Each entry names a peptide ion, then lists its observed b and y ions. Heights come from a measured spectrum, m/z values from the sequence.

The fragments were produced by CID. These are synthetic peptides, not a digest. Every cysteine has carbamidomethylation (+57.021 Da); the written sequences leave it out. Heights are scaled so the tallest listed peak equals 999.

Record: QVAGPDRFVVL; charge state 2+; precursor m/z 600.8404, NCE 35
- 228.134 | 66 [b2]
- 231.170 | 201 [y2]
- 299.171 | 34 [b3]
- 330.239 | 9 [y3]
- 356.193 | 15 [b4]
- 362.690 | 2 [b7²⁺]
- 423.248 | 9 [y7²⁺]
- 436.225 | 17 [b8²⁺]
- 451.758 | 15 [y8²⁺]
- 453.246 | 16 [b5]
- 477.307 | 243 [y4]
- 485.759 | 368 [b9²⁺]
- 487.277 | 70 [y9²⁺]
- 535.293 | 999 [b10²⁺]
- 536.811 | 11 [y10²⁺]
- 568.273 | 26 [b6]
- 633.408 | 33 [y5]
- 724.374 | 11 [b7]
- 748.435 | 19 [y6]
- 845.488 | 56 [y7]
- 871.442 | 34 [b8]
- 902.509 | 90 [y8]
- 970.510 | 323 [b9]
- 973.547 | 242 [y9]
- 1069.579 | 25 [b10]
- 1072.615 | 2 [y10]

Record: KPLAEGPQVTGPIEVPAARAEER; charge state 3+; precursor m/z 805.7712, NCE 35
- 226.155 | 5 [b2]
- 270.163 | 2 [b5²⁺]
- 304.162 | 203 [y2]
- 330.675 | 4 [y5²⁺]
- 339.239 | 20 [b3]
- 347.200 | 3 [b7²⁺]
- 366.193 | 7 [y6²⁺]
- 410.276 | 35 [b4]
- 411.229 | 39 [b8²⁺]
- 433.204 | 5 [y3]
- 450.238 | 38 [y8²⁺]
- 499.773 | 371 [y9²⁺]
- 504.241 | 19 [y4]
- 511.287 | 7 [b10²⁺]
- 539.319 | 104 [b5]
- 564.294 | 14 [y10²⁺]
- 588.325 | 6 [b12²⁺]
- 596.340 | 64 [b6]
- 620.836 | 6 [y11²⁺]
- 644.867 | 5 [b13²⁺]
- 660.342 | 10 [y5]
- 669.362 | 43 [y12²⁺]
- 693.393 | 31 [b7]
- 697.873 | 133 [y13²⁺]
- 709.388 | 12 [b14²⁺]
- 731.379 | 26 [y6]
- 748.397 | 273 [y14²⁺]
- 797.931 | 17 [y15²⁺]
- 807.448 | 1 [b16²⁺]
- 821.452 | 14 [b8]
- 861.960 | 13 [y16²⁺]
- 878.486 | 4 [b18²⁺]
- 899.469 | 41 [y8]
- 910.487 | 481 [y17²⁺]
- 920.520 | 37 [b9]
- 938.997 | 999 [y18²⁺]
- 956.536 | 11 [b19²⁺]
- 992.055 | 13 [b20²⁺]
- 998.538 | 32 [y9]
- 1003.519 | 411 [y19²⁺]
- 1021.568 | 38 [b10]
- 1039.037 | 882 [y20²⁺]
- 1056.576 | 455 [b21²⁺]
- 1078.589 | 20 [b11]
- 1095.579 | 490 [y21²⁺]
- 1121.097 | 110 [b22²⁺]
- 1127.580 | 5 [y10]
- 1144.106 | 452 [y22²⁺]
- 1175.642 | 1 [b12]
- 1240.664 | 1 [y11]
- 1288.726 | 3 [b13]
- 1337.717 | 4 [y12]
- 1394.739 | 5 [y13]
- 1417.769 | 68 [b14]
- 1495.786 | 2 [y14]
- 1516.837 | 18 [b15]
- 1594.855 | 1 [y15]
- 1613.890 | 1 [b16]
- 1684.927 | 2 [b17]
- 1722.913 | 1 [y16]
- 1755.964 | 1 [b18]
- 1876.988 | 1 [y18]

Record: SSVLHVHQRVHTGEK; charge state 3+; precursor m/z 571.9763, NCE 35
- 167.092 | 5 [y3²⁺]
- 175.071 | 45 [b2]
- 217.616 | 1 [y4²⁺]
- 262.645 | 3 [b5²⁺]
- 274.140 | 90 [b3]
- 276.155 | 11 [y2]
- 286.145 | 1 [y5²⁺]
- 312.179 | 2 [b6²⁺]
- 333.177 | 36 [y3]
- 387.224 | 26 [b4]
- 413.730 | 28 [y7²⁺]
- 434.225 | 73 [y4]
- 477.759 | 90 [y8²⁺]
- 524.283 | 149 [b5]
- 546.289 | 244 [y9²⁺]
- 595.823 | 353 [y10²⁺]
- 623.351 | 95 [b6]
- 640.852 | 60 [b11²⁺]
- 664.353 | 999 [y11²⁺]
- 670.352 | 52 [y6]
- 691.376 | 25 [b12²⁺]
- 720.895 | 793 [y12²⁺]
- 760.410 | 50 [b7]
- 770.429 | 374 [y13²⁺]
- 784.408 | 555 [b14²⁺]
- 813.945 | 43 [y14²⁺]
- 826.453 | 12 [y7]
- 888.469 | 21 [b8]
- 954.512 | 6 [y8]
- 1044.570 | 13 [b9]
- 1091.570 | 17 [y9]
- 1143.638 | 10 [b10]
- 1190.639 | 3 [y10]

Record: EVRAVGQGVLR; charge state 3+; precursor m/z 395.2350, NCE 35
- 175.119 | 46 [y1]
- 193.113 | 2 [b3²⁺]
- 194.139 | 23 [y3²⁺]
- 222.650 | 93 [y4²⁺]
- 229.118 | 5 [b2]
- 278.166 | 93 [b5²⁺]
- 286.679 | 184 [y5²⁺]
- 288.203 | 318 [y2]
- 306.677 | 387 [b6²⁺]
- 315.190 | 205 [y6²⁺]
- 364.724 | 12 [y7²⁺]
- 370.706 | 71 [b7²⁺]
- 385.219 | 21 [b3]
- 387.271 | 132 [y3]
- 399.217 | 3 [b8²⁺]
- 444.293 | 999 [y4]
- 448.751 | 21 [b9²⁺]
- 456.257 | 2 [b4]
- 478.293 | 61 [y9²⁺]
- 505.293 | 5 [b10²⁺]
- 527.828 | 1 [y10²⁺]
- 555.325 | 53 [b5]
- 572.352 | 47 [y5]
- 612.346 | 96 [b6]
- 629.373 | 64 [y6]
- 740.405 | 5 [b7]
- 797.426 | 5 [b8]

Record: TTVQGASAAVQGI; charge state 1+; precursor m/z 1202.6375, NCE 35
- 487.251 | 16 [b5]
- 487.287 | 16 [y5]
- 558.288 | 97 [b6]
- 558.325 | 97 [y6]
- 645.320 | 143 [b7]
- 645.357 | 143 [y7]
- 716.357 | 251 [b8]
- 716.394 | 251 [y8]
- 773.415 | 158 [y9]
- 787.394 | 496 [b9]
- 886.463 | 999 [b10]
- 901.474 | 256 [y10]
- 1000.542 | 122 [y11]
- 1014.521 | 861 [b11]
- 1071.543 | 613 [b12]

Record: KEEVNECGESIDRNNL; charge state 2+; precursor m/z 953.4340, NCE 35
- 360.188 | 17 [y3]
- 387.187 | 53 [b3]
- 486.256 | 81 [b4]
- 509.252 | 5 [y9²⁺]
- 516.289 | 740 [y4]
- 538.222 | 44 [b9²⁺]
- 600.299 | 64 [b5]
- 631.316 | 383 [y5]
- 638.280 | 11 [b11²⁺]
- 695.793 | 59 [b12²⁺]
- 729.341 | 208 [b6]
- 744.400 | 230 [y6]
- 760.344 | 37 [y13²⁺]
- 773.844 | 99 [b13²⁺]
- 824.865 | 96 [y14²⁺]
- 831.432 | 999 [y7]
- 887.887 | 825 [b15²⁺]
- 889.372 | 530 [b7]
- 889.386 | 530 [y15²⁺]
- 946.393 | 65 [b8]
- 960.474 | 77 [y8]
- 1017.496 | 463 [y9]
- 1075.436 | 389 [b9]
- 1162.468 | 81 [b10]
- 1177.527 | 910 [y10]
- 1275.552 | 152 [b11]
- 1306.569 | 356 [y11]
- 1390.579 | 616 [b12]
- 1420.612 | 750 [y12]
- 1519.681 | 259 [y13]
- 1546.680 | 36 [b13]
- 1648.723 | 192 [y14]
- 1777.766 | 132 [y15]

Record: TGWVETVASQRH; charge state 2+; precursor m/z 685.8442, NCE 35
- 312.178 | 88 [y2]
- 345.156 | 326 [b3]
- 349.191 | 2 [y6²⁺]
- 399.714 | 36 [y7²⁺]
- 440.236 | 107 [y3]
- 444.224 | 155 [b4]
- 464.236 | 35 [y8²⁺]
- 513.770 | 228 [y9²⁺]
- 527.268 | 642 [y4]
- 573.267 | 118 [b5]
- 598.306 | 999 [y5]
- 606.810 | 274 [y10²⁺]
- 608.309 | 68 [b11²⁺]
- 635.320 | 85 [y11²⁺]
- 674.314 | 25 [b6]
- 697.374 | 350 [y6]
- 773.383 | 82 [b7]
- 798.422 | 719 [y7]
- 844.420 | 62 [b8]
- 927.464 | 843 [y8]
- 931.452 | 15 [b9]
- 1026.533 | 337 [y9]
- 1059.510 | 10 [b10]
- 1212.612 | 6 [y10]
- 1215.612 | 349 [b11]
- 1269.633 | 1 [y11]

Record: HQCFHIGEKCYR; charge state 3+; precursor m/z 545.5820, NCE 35
- 169.595 | 63 [y2²⁺]
- 175.119 | 157 [y1]
- 249.610 | 185 [y3²⁺]
- 266.125 | 133 [b2]
- 287.116 | 22 [b4²⁺]
- 313.658 | 85 [y4²⁺]
- 338.182 | 56 [y2]
- 355.645 | 494 [b5²⁺]
- 378.179 | 3 [y5²⁺]
- 406.690 | 185 [y6²⁺]
- 412.187 | 142 [b6²⁺]
- 426.155 | 119 [b3]
- 440.698 | 105 [b7²⁺]
- 463.232 | 658 [y7²⁺]
- 498.213 | 230 [y3]
- 505.219 | 463 [b8²⁺]
- 531.761 | 245 [y8²⁺]
- 569.267 | 12 [b9²⁺]
- 573.224 | 116 [b4]
- 605.295 | 94 [y9²⁺]
- 626.308 | 183 [y4]
- 649.282 | 52 [b10²⁺]
- 685.311 | 939 [y10²⁺]
- 710.283 | 347 [b5]
- 730.814 | 82 [b11²⁺]
- 749.340 | 999 [y11²⁺]
- 755.350 | 93 [y5]
- 812.372 | 752 [y6]
- 823.367 | 78 [b6]
- 880.388 | 39 [b7]
- 925.456 | 217 [y7]
- 1009.431 | 17 [b8]
- 1062.515 | 16 [y8]
- 1209.583 | 11 [y9]

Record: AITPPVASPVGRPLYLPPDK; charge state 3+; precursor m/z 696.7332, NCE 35
- 228.626 | 1 [y4²⁺]
- 262.140 | 1 [y2]
- 286.176 | 77 [b3]
- 359.193 | 1 [y3]
- 383.229 | 4 [b4]
- 423.242 | 1 [y7²⁺]
- 456.245 | 18 [y4]
- 471.768 | 5 [y8²⁺]
- 480.282 | 2 [b5]
- 549.819 | 5 [y9²⁺]
- 569.329 | 60 [y5]
- 573.835 | 7 [b12²⁺]
- 578.330 | 11 [y10²⁺]
- 579.350 | 13 [b6]
- 622.362 | 10 [b13²⁺]
- 627.864 | 2 [y11²⁺]
- 650.387 | 19 [b7]
- 676.390 | 47 [y12²⁺]
- 719.906 | 72 [y13²⁺]
- 732.393 | 4 [y6]
- 737.419 | 7 [b8]
- 755.425 | 65 [y14²⁺]
- 760.435 | 3 [b15²⁺]
- 804.959 | 33 [y15²⁺]
- 816.977 | 2 [b16²⁺]
- 834.472 | 2 [b9]
- 845.477 | 3 [y7]
- 853.485 | 635 [y16²⁺]
- 865.504 | 3 [b17²⁺]
- 902.012 | 999 [y17²⁺]
- 914.030 | 4 [b18²⁺]
- 933.540 | 1 [b10]
- 942.529 | 10 [y8]
- 952.536 | 839 [y18²⁺]
- 971.543 | 8 [b19²⁺]
- 990.562 | 1 [b11]
- 1009.078 | 2 [y19²⁺]
- 1098.631 | 1 [y9]
- 1146.663 | 1 [b12]
- 1155.652 | 1 [y10]
- 1351.773 | 1 [y12]

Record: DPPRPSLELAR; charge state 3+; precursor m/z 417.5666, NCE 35
- 175.119 | 8 [y1]
- 180.124 | 2 [y3²⁺]
- 213.087 | 134 [b2]
- 233.624 | 6 [b4²⁺]
- 244.645 | 4 [y4²⁺]
- 246.156 | 13 [y2]
- 282.150 | 1 [b5²⁺]
- 301.187 | 7 [y5²⁺]
- 310.140 | 7 [b3]
- 325.666 | 4 [b6²⁺]
- 344.703 | 1 [y6²⁺]
- 359.240 | 37 [y3]
- 382.208 | 18 [b7²⁺]
- 393.229 | 21 [y7²⁺]
- 446.730 | 32 [b8²⁺]
- 466.241 | 5 [b4]
- 471.280 | 36 [y8²⁺]
- 488.283 | 28 [y4]
- 503.272 | 15 [b9²⁺]
- 519.806 | 999 [y9²⁺]
- 538.790 | 6 [b10²⁺]
- 563.294 | 1 [b5]
- 568.333 | 9 [y10²⁺]
- 601.367 | 1 [y5]
- 650.326 | 3 [b6]
- 688.399 | 2 [y6]
- 763.410 | 4 [b7]
- 785.452 | 4 [y7]
- 892.452 | 1 [b8]
- 1005.536 | 1 [b9]

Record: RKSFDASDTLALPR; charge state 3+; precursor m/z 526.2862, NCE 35
- 175.119 | 18 [y1]
- 186.621 | 2 [b3²⁺]
- 193.132 | 1 [y3²⁺]
- 260.156 | 3 [b4²⁺]
- 272.172 | 128 [y2]
- 285.192 | 26 [y5²⁺]
- 285.203 | 26 [b2]
- 317.669 | 67 [b5²⁺]
- 335.716 | 24 [y6²⁺]
- 353.188 | 43 [b6²⁺]
- 372.235 | 9 [b3]
- 385.256 | 301 [y3]
- 393.229 | 6 [y7²⁺]
- 396.704 | 53 [b7²⁺]
- 454.217 | 379 [b8²⁺]
- 456.293 | 999 [y4]
- 472.264 | 17 [y9²⁺]
- 504.741 | 159 [b9²⁺]
- 519.304 | 21 [b4]
- 529.777 | 10 [y10²⁺]
- 561.283 | 317 [b10²⁺]
- 569.377 | 317 [y5]
- 596.801 | 158 [b11²⁺]
- 603.312 | 5 [y11²⁺]
- 634.331 | 70 [b5]
- 653.344 | 131 [b12²⁺]
- 670.425 | 196 [y6]
- 701.870 | 8 [b13²⁺]
- 705.368 | 82 [b6]
- 785.452 | 87 [y7]
- 792.400 | 41 [b7]
- 872.484 | 41 [y8]
- 907.427 | 51 [b8]
- 943.521 | 22 [y9]
- 1008.474 | 16 [b9]
- 1058.548 | 1 [y10]
- 1121.559 | 1 [b10]
- 1192.596 | 1 [b11]

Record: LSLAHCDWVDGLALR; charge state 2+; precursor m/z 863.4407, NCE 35
- 288.203 | 31 [y2]
- 314.207 | 13 [b3]
- 359.240 | 81 [y3]
- 372.224 | 15 [y7²⁺]
- 385.245 | 31 [b4]
- 399.184 | 18 [b7²⁺]
- 465.264 | 7 [y8²⁺]
- 472.324 | 26 [y4]
- 492.224 | 15 [b8²⁺]
- 522.303 | 148 [b5]
- 529.346 | 876 [y5]
- 602.793 | 31 [y10²⁺]
- 627.782 | 19 [b11²⁺]
- 644.373 | 279 [y6]
- 671.322 | 999 [y11²⁺]
- 682.334 | 160 [b6]
- 684.324 | 16 [b12²⁺]
- 706.841 | 365 [y12²⁺]
- 743.441 | 298 [y7]
- 763.383 | 364 [y13²⁺]
- 776.385 | 21 [b14²⁺]
- 797.361 | 344 [b7]
- 806.899 | 297 [y14²⁺]
- 929.520 | 394 [y8]
- 983.440 | 391 [b8]
- 1044.547 | 359 [y9]
- 1082.509 | 139 [b9]
- 1197.536 | 482 [b10]
- 1204.578 | 640 [y10]
- 1254.557 | 45 [b11]
- 1341.637 | 277 [y11]
- 1367.641 | 106 [b12]
- 1412.674 | 63 [y12]
- 1438.678 | 50 [b13]
- 1525.758 | 11 [y13]
- 1551.762 | 55 [b14]

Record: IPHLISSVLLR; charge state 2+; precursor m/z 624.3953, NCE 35
- 175.119 | 1 [y1]
- 211.144 | 3 [b2]
- 288.203 | 5 [y2]
- 294.197 | 1 [y5²⁺]
- 331.205 | 2 [b6²⁺]
- 348.203 | 32 [b3]
- 394.255 | 1 [y7²⁺]
- 401.287 | 7 [y3]
- 424.255 | 1 [b8²⁺]
- 461.287 | 28 [b4]
- 500.355 | 10 [y4]
- 519.327 | 999 [y9²⁺]
- 537.340 | 1 [b10²⁺]
- 567.853 | 130 [y10²⁺]
- 574.371 | 29 [b5]
- 587.388 | 21 [y5]
- 661.403 | 5 [b6]
- 674.420 | 81 [y6]
- 748.435 | 3 [b7]
- 787.504 | 181 [y7]
- 847.504 | 3 [b8]
- 900.588 | 74 [y8]
- 960.588 | 5 [b9]
- 1037.647 | 31 [y9]
- 1073.672 | 4 [b10]
- 1134.699 | 2 [y10]

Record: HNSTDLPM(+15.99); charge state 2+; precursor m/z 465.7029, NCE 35
- 166.053 | 34 [y1]
- 220.598 | 1 [b4²⁺]
- 252.109 | 2 [b2]
- 263.106 | 806 [y2]
- 278.112 | 1 [b5²⁺]
- 334.654 | 3 [b6²⁺]
- 339.141 | 2 [b3]
- 376.190 | 34 [y3]
- 383.180 | 60 [b7²⁺]
- 440.189 | 6 [b4]
- 491.217 | 3 [y4]
- 555.216 | 38 [b5]
- 592.265 | 1 [y5]
- 668.300 | 999 [b6]
- 679.297 | 2 [y6]
- 765.353 | 25 [b7]
- 793.340 | 1 [y7]